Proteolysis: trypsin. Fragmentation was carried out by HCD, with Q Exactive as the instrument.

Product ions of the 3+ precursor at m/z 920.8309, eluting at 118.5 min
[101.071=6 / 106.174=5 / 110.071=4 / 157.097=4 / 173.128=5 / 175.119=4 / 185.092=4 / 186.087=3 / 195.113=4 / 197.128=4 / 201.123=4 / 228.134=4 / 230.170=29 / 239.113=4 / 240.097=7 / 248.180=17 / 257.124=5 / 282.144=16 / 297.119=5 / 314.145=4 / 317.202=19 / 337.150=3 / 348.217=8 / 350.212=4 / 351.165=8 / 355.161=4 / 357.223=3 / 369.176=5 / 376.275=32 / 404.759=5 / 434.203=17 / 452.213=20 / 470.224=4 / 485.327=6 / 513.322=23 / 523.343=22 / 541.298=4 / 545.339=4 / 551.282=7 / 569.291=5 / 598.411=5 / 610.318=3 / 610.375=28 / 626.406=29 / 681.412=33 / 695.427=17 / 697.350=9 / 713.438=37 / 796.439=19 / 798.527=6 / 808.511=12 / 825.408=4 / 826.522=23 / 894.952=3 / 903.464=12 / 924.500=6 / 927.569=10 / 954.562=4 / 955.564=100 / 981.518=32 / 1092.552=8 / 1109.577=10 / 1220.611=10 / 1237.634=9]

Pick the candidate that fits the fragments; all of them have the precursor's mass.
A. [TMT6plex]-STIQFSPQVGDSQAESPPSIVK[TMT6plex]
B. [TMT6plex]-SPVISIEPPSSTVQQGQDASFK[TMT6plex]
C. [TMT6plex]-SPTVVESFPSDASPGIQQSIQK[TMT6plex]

B - [TMT6plex]-SPVISIEPPSSTVQQGQDASFK[TMT6plex]. Counting the matched b and y ions gives 2 for A, 16 for B and 3 for C.

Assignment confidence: secure
Ions assigned: 376.28 y1, 523.34 y2, 610.38 y3, 681.41 y4, 796.44 y5, 924.50 y6, 981.52 y7, 1109.58 y8, 1237.63 y9, 903.46 y15^2+, 317.20 b1, 513.32 b3, 626.41 b4, 713.44 b5, 826.52 b6, 955.56 b7, 1092.55 y8-NH3, 1220.61 y9-NH3, 610.32 y9-H2O^2+, 894.95 y15-NH3^2+, 695.43 b5-H2O, 808.51 b6-H2O, 485.33 a3, 598.41 a4, 798.53 a6, 927.57 a7, 157.10 int(PS-CO), 173.13 int(IS-CO), 185.09 int(PS), 186.09 int(QG), 195.11 int(PP), 197.13 int(PV), 201.12 int(IS), 228.13 int(VQ), 257.12 int(QQ), 282.14 int(PPS), 314.15 int(QQG), 369.18 int(PPSS), 470.22 int(PPSST), 569.29 int(PPSSTV), 101.07 immonium Q, 230.17 cleaved tag